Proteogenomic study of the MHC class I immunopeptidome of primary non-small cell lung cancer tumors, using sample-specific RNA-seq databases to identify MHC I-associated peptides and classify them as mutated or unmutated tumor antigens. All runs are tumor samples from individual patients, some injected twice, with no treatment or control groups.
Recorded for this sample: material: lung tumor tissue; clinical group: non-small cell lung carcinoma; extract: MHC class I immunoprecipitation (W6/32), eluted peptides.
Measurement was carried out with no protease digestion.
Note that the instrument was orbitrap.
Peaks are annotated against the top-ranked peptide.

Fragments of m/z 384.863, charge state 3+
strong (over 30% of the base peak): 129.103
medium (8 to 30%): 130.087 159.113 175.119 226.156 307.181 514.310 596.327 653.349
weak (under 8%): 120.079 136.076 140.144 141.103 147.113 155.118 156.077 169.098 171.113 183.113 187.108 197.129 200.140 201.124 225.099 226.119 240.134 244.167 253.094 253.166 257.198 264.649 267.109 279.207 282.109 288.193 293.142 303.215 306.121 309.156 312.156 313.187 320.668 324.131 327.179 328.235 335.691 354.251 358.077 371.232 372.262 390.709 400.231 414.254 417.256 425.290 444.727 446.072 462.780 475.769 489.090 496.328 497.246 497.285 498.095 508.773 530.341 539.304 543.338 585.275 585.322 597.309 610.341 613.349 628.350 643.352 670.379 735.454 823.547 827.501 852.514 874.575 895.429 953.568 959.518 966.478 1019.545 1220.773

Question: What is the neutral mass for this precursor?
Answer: 1151.567 Da [(m/z − 1.00728) × 3].

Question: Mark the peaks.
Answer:
| m/z | ion |
|---|---|
| 175.119 | y1+ |
| 303.215 | y2+ |
| 417.256 | y3+ |
| 514.310 | y4+ |
| 643.352 | y5+ |
| 390.709 | y6++ |
| 895.429 | y7+ |
| 966.478 | y8+ |
| 187.108 | b2+ |
| 400.231 | y3-NH3+ |
| 497.285 | y4-NH3+ |
| 169.098 | b2-H2O+ |
| 240.134 | b3-H2O+ |
| 159.113 | a2+ |

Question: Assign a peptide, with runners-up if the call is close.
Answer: SVADHEPNKR - secure

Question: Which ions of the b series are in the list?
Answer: b2.